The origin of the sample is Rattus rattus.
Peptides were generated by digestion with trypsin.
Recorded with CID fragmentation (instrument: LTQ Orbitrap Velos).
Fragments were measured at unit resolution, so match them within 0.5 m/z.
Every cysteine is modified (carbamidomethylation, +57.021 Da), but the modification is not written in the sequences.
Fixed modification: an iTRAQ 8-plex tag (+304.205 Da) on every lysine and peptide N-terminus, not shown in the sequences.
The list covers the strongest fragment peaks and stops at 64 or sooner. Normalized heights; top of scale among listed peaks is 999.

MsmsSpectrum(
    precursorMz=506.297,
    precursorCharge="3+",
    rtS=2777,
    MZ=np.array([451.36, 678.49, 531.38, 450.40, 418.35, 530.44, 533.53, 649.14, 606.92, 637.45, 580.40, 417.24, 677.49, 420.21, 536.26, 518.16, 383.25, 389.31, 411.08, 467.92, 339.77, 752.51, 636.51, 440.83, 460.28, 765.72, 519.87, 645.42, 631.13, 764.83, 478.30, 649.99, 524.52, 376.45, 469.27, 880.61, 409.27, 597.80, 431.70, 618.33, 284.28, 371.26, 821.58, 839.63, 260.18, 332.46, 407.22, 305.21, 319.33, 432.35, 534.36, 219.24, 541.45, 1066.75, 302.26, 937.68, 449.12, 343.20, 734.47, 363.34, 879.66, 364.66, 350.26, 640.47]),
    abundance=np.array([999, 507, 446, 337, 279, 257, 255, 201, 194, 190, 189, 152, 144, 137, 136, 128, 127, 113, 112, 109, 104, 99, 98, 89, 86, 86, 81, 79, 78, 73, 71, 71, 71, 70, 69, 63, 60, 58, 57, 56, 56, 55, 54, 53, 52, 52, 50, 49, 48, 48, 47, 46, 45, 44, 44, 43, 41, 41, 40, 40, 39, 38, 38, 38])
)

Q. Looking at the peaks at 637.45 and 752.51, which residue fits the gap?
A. The two peaks differ by 115.06; this matches aspartate (D), residue mass 115.03.

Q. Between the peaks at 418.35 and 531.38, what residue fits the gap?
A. The peaks are 113.03 apart, matching leucine or isoleucine (L/I) with residue mass 113.08.

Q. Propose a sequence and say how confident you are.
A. LLFSDGEK, probability 0.99

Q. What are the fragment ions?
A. 451.36 -> y1+, 580.40 -> y2+, 637.45 -> y3+, 319.33 -> y3++, 752.51 -> y4+, 420.21 -> y5++, 418.35 -> b1+, 531.38 -> b2+, 678.49 -> b3+, 339.77 -> b3++, 383.25 -> b4++, 880.61 -> b5+, 440.83 -> b5++, 937.68 -> b6+, 469.27 -> b6++, 1066.75 -> b7+, 734.47 -> y4-H2O+, 460.28 -> b6-H2O++

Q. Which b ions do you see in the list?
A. b1, b2, b3, b4, b5, b6 and b7.

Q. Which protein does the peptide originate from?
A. Deoxynucleotidyltransferase terminal-interacting protein 1 (Dnttip1, Q91Y53, Rattus norvegicus), residues 126 to 133 (other genes whose proteins hold it: 1).